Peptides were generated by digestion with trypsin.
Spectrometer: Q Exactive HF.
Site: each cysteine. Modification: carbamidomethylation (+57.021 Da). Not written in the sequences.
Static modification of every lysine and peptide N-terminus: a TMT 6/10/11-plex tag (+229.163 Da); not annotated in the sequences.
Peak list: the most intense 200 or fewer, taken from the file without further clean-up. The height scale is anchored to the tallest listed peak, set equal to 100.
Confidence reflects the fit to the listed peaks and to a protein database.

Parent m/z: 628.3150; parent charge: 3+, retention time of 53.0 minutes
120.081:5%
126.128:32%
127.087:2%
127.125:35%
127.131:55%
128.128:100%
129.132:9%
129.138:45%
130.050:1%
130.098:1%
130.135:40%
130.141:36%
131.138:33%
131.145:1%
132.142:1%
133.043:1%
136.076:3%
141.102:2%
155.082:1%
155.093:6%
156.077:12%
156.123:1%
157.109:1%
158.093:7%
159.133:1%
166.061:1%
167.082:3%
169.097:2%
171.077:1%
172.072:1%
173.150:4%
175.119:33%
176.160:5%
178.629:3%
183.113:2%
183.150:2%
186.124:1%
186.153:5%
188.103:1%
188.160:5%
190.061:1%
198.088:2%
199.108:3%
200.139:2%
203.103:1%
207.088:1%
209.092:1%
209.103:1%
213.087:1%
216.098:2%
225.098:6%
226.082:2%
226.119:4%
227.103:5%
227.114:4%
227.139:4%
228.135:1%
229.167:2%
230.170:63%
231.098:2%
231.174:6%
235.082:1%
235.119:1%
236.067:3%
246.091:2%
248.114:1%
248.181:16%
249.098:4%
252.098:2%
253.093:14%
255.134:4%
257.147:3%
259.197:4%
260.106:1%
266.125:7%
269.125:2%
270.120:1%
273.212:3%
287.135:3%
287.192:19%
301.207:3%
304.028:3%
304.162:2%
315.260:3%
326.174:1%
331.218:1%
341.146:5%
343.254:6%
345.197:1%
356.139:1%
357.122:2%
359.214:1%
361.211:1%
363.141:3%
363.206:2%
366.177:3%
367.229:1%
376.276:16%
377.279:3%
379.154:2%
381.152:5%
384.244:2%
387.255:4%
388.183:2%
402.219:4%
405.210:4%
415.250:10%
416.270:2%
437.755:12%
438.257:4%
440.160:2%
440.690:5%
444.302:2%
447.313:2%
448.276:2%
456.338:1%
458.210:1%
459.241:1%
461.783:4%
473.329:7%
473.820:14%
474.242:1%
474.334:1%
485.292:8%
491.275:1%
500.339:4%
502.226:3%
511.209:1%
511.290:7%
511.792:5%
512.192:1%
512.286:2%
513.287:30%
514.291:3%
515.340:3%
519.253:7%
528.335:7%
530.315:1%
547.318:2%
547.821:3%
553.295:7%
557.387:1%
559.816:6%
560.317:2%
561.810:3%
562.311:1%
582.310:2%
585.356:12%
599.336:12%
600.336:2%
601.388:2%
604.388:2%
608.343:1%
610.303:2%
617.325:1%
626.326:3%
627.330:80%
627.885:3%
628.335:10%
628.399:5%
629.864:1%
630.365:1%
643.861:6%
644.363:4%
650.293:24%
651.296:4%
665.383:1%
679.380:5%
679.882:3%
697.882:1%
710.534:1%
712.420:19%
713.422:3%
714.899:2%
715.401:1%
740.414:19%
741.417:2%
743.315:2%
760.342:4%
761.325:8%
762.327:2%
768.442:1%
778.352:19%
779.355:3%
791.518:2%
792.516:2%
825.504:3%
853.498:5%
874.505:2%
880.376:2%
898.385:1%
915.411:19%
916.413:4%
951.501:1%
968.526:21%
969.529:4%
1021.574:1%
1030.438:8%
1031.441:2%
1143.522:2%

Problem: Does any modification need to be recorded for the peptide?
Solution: No, none to report.

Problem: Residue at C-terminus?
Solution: Residue: arginine (R).

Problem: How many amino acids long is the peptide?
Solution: It has 14 residues.

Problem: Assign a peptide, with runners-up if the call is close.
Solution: GPENLLDHQMNTER (high, 99%)

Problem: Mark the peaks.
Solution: 175.119 [y1], 304.162 [y2], 405.210 [y3], 519.253 [y4], 650.293 [y5], 778.352 [y6], 915.411 [y7], 458.210 [y7^2], 1030.438 [y8], 1143.522 [y9], 287.192 [b1], 384.244 [b2], 513.287 [b3], 740.414 [b5], 853.498 [b6], 968.526 [b7], 553.295 [b8^2], 617.325 [b9^2], 157.109 [y1-H2O], 158.093 [y1-NH3], 287.135 [y2-NH3], 388.183 [y3-NH3], 502.226 [y4-NH3], 760.342 [y6-H2O], 761.325 [y6-NH3], 898.385 [y7-NH3], 610.303 [b4-NH3], 951.501 [b7-NH3], 259.197 [a1], 485.292 [a3], 712.420 [a5], 825.504 [a6], 341.146 [PEN internal], 366.177 [LDH internal], 381.152 [DHQ internal], 511.209 [HQMN internal], 512.192 [DHQM internal], 230.170 [cleaved tag], 126.128 [reporter ion], 127.125 [reporter ion], 127.131 [reporter ion], 128.128 [reporter ion], 129.132 [reporter ion], 129.138 [reporter ion], 130.135 [reporter ion], 130.141 [reporter ion], 131.138 [reporter ion], 131.145 [reporter ion], 132.142 [reporter ion+i], 231.174 [cleaved tag+i], 514.291 [b3+i], 651.296 [y5+i], 713.422 [a5+i], 741.417 [b5+i], 762.327 [y6-NH3+i], 779.355 [y6+i], 916.413 [y7+i], 969.529 [b7+i], 1031.441 [y8+i]

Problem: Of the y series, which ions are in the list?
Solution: y1, y2, y3, y4, y5, y6, y7, y8 and y9.

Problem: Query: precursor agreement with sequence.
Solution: The calculated m/z comes out at 628.3141, for an error of +1.4 ppm.